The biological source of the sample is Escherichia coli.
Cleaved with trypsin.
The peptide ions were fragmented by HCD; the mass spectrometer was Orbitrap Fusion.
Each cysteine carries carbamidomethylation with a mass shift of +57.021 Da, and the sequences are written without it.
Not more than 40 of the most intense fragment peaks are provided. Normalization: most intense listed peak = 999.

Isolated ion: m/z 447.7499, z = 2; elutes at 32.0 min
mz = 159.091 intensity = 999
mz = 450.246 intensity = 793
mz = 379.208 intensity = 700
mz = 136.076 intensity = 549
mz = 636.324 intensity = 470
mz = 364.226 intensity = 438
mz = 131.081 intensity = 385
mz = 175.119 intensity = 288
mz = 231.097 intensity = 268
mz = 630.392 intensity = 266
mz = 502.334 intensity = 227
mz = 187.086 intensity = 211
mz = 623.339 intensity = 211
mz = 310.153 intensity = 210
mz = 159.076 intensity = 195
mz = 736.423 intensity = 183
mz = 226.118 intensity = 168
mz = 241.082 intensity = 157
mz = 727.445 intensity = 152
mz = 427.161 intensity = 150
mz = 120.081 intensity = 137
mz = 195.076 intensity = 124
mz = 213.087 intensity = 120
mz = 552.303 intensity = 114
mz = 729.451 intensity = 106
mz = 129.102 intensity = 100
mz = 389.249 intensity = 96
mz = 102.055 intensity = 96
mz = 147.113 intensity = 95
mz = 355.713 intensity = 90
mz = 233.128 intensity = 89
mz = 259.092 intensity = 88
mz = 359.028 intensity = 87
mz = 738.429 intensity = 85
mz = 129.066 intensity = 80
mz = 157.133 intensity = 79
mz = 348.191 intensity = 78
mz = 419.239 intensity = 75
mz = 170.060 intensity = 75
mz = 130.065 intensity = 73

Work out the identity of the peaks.
147.113  y1 +K
552.303  y4 +YLE
623.339  y5 +A
736.423  y6 +L
159.076  b2 +SA
129.102  y1-H2O
131.081  a2
102.055  immonium E
136.076  immonium Y

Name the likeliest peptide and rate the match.
* SALAYLEK | confident, 98%

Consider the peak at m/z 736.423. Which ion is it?
The peak at m/z 736.423 is the ion y6, which here means the last 6 residues (LAYLEK), charge 1+.

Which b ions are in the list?
b2.

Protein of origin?
Putative monooxygenase YdhR (ydhR, P0ACX3), residues 61 to 68.